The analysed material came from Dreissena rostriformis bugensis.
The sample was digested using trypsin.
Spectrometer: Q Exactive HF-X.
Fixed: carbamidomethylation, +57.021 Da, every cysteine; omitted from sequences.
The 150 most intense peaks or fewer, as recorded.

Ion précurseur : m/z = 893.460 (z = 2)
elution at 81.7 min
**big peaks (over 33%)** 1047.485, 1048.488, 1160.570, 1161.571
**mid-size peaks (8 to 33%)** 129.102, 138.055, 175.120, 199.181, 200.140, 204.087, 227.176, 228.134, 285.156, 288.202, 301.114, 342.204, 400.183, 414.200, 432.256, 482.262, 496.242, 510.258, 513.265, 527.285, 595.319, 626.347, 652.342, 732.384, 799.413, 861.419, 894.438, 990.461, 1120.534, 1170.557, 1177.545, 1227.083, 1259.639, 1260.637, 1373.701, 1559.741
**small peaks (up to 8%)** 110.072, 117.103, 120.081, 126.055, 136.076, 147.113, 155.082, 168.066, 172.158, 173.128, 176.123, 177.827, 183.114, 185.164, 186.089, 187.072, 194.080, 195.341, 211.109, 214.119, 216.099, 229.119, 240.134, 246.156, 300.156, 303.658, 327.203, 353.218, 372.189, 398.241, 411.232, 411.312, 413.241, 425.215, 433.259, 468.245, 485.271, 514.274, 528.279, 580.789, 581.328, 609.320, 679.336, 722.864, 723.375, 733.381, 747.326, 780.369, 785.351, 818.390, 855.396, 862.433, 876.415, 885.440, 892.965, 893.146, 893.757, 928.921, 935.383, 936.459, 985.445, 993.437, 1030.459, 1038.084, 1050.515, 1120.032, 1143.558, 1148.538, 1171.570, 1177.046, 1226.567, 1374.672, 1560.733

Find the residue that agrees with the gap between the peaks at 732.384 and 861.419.
A residue mass of 129.043, that of glutamate (E), matches the observed gap of 129.035.

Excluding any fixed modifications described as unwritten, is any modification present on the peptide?
No reportable modification.

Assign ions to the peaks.
175.120 y1
246.156 y2
432.256 y4
595.319 y5
732.384 y6
861.419 y7
990.461 y8
1047.485 y9
1160.570 y10
580.789 y10²⁺
1259.639 y11
1373.701 y12
722.864 y13²⁺
1559.741 y14
780.369 y14²⁺
227.176 b2
342.204 b3
413.241 b4
527.285 b5
626.347 b6
1030.459 y9-NH3
1143.558 y10-NH3
510.258 b5-NH3
609.320 b6-NH3
199.181 a2
186.089 int. AN
187.072 int. DA
214.119 int. NV
229.119 int. LD
285.156 int. ANV
300.156 int. LDA
301.114 int. DAN
327.203 int. NVI
398.241 int. ANVI
400.183 int. DANV
414.200 int. LDAN
110.072 H immonium
136.076 Y immonium
176.123 y1 iso1
433.259 y4 iso1
733.381 y6 iso1
1048.488 y9 iso1
1161.571 y10 iso1
1260.637 y11 iso1
1560.733 y14 iso1

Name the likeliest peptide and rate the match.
{"ILDANVIGEEHYSVAR": "99%"}

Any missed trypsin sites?
No site was missed.